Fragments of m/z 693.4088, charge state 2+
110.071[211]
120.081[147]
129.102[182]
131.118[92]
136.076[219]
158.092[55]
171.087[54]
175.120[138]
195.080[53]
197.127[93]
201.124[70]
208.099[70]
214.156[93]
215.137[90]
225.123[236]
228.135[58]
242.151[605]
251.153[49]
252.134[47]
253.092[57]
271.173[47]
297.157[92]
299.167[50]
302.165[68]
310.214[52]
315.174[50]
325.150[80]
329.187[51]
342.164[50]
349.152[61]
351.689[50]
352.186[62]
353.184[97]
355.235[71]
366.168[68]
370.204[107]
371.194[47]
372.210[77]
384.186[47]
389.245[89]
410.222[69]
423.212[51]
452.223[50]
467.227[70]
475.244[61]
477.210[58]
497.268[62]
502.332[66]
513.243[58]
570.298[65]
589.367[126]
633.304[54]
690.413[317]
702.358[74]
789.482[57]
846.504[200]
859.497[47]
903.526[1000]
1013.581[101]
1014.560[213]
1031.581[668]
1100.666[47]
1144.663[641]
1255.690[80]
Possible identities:
1. IQLQGGVTSITLR 99%
Modified residues: none
Formula: C60H108N18O19
Theoretical neutral mass: 1384.8038 Da
Matched intensity: 62%
Backbone bonds with an ion: 10 of 12
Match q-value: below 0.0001
Protein match: Cilia- and flagella-associated protein 52 (CFAP52, G1T9H9)
Neutral mass: 1384.803 Da
Stretches of unproven order: I1-Q2, T11-L12
Ion assignments: y1-NH3 158.092 | y1 175.120 | internal IT-H2O 197.127 | internal VT 201.124 | a2 214.156 | internal IT 215.137 | b2-NH3 225.123 | b2 242.151 | y2-NH3 271.173 | b3 355.235 | y3 389.245 | y4 502.332 | y5 589.367 | y6 690.413 | y7 789.482 | y8 846.504 | y9 903.526 | y10-H2O 1013.581 | y10-NH3 1014.560 | y10 1031.581 | y11 1144.663 | y12-NH3 1255.690

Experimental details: The sample derives from Oryctolagus cuniculus cuniculus. Pooled sperm membrane protein extracts resolved by 1D SDS-PAGE, 5 gel slices in-gel trypsin digested; nanoLC C18 30-min gradient on TripleTOF 5600, data-dependent acquisition for SWATH spectral library. The sample: strain: paternal line R; material: spermatozoa. The enzyme used for digestion was trypsin. MS used: TripleTOF 5600.